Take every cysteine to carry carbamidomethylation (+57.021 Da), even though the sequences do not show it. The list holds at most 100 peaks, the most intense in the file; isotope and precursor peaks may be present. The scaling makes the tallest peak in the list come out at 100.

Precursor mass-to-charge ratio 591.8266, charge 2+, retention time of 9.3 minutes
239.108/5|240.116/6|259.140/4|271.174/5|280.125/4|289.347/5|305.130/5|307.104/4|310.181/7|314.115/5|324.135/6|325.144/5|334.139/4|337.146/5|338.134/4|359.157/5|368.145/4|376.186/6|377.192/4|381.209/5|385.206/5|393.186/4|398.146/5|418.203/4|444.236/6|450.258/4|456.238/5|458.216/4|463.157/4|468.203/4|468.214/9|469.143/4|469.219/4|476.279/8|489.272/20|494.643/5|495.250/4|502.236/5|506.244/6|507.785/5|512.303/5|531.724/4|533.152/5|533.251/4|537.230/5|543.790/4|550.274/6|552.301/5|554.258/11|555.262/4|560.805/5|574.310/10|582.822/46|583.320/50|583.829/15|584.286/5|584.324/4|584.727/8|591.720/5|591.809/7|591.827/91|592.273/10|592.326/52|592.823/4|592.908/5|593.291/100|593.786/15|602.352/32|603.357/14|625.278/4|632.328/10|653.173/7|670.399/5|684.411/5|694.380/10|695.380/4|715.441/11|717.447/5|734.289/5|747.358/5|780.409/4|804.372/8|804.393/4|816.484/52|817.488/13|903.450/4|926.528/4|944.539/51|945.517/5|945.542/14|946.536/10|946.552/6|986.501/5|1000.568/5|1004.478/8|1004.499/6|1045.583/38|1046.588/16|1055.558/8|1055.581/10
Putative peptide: HTQTILLSNR
Probability correct: 99%
Other contenders: none found
Mods: none
Calculated monoisotopic mass: 1181.6517 Da
Mass error: -11.0 ppm
Share of listed intensity explained: 52%
Bonds covered: 7 of 9
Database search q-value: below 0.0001
Neutral mass: 1181.639 Da
Residues the ladder does not order: S8-R10
What each peak is: b2 = 239.108; y3 = 376.186; internal-TQTI = 444.236; b4 = 468.214; b4 iso1 = 469.219; y4 = 489.272; parent-H2O++ = 582.822; parent-H2O++ iso1 = 583.320; parent++ = 591.827; parent++ iso1 = 592.326; parent++ iso2 = 592.823; y5 = 602.352; y5 iso1 = 603.357; b6 = 694.380; b6 iso1 = 695.380; y6 = 715.441; y7 = 816.484; y7 iso1 = 817.488; y8-H2O = 926.528; y8 = 944.539; y8 iso1 = 945.542; y8 iso2 = 946.552; y9 = 1045.583; y9 iso1 = 1046.588

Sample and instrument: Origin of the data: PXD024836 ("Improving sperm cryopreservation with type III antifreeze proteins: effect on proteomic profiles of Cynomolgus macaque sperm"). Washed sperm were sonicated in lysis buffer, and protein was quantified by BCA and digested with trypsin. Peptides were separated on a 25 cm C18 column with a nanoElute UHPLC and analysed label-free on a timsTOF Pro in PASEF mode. Recorded for this sample: organism: Macaca fascicularis; material: sperm. The digesting enzyme was trypsin. Data acquired on timsTOF Pro.